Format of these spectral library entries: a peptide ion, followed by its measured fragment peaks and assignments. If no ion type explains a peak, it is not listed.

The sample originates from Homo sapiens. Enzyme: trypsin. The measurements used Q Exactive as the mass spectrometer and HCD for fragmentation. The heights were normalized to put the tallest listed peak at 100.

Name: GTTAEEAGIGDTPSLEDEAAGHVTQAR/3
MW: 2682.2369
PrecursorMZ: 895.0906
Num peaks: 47
185.093 22 int PS
201.087 21 int AE
242.114 51 b3-H2O+
246.157 18 y2+
258.109 10 int EAG
259.093 15 int EE
260.124 10 b3+
274.104 17 int GDT
284.124 11 int TAE-H2O
286.140 11 int IGD
302.135 16 int TAE
312.119 12 int AEE-H2O
313.151 28 b4-H2O+
330.130 24 int AEE
331.163 10 b4+
374.215 20 y3+
427.221 19 int PSLE
442.193 24 b5-H2O+
460.205 10 b5+
475.264 71 y4+
542.246 24 int PSLED
571.234 16 b6-H2O+
574.332 50 y5+
642.277 17 b7-H2O+
699.290 18 b8-H2O+
711.394 34 y6+
717.309 12 b8+
768.413 94 y7+
782.381 9 y15-NH3++
790.889 90 y15++
812.380 16 b9-H2O+
839.450 74 y8+
841.416 34 y16++
910.489 61 y9+
927.439 36 y18++
1012.490 20 y20++
1039.530 58 y10+
1048.013 10 y21++
1154.559 75 y11+
1265.593 10 y12-H2O+
1266.577 9 y12-NH3+
1283.601 82 y12+
1396.689 23 y13+
1483.718 25 y14+
1580.771 100 y15+
1681.823 12 y16+
1853.853 12 y18+
P(correct): 0.99

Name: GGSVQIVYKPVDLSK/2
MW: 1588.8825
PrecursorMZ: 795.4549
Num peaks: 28
129.103 33 y1-H2O+
130.087 10 y1-NH3+
136.077 18 imm(Y)
147.114 15 y1+
184.073 12 b3-H2O+
202.084 22 b3+
234.146 23 y2+
273.158 13 a4+
283.142 29 b4-H2O+
301.153 20 b4+
312.158 20 int PVD
315.168 10 int SVQ
341.220 11 int VQI
347.232 20 y3+
411.202 10 b5-H2O+
425.242 15 int PVDL
429.213 13 b5+
440.254 8 int KPVD
462.261 14 y4+
512.272 11 int PVDLS
542.293 12 b6+
640.372 13 y6-H2O+
658.382 100 y6+
786.477 25 y7+
949.543 22 y8+
1048.619 33 y9+
1161.703 15 y10+
1289.750 8 y11+
P(correct): 0.99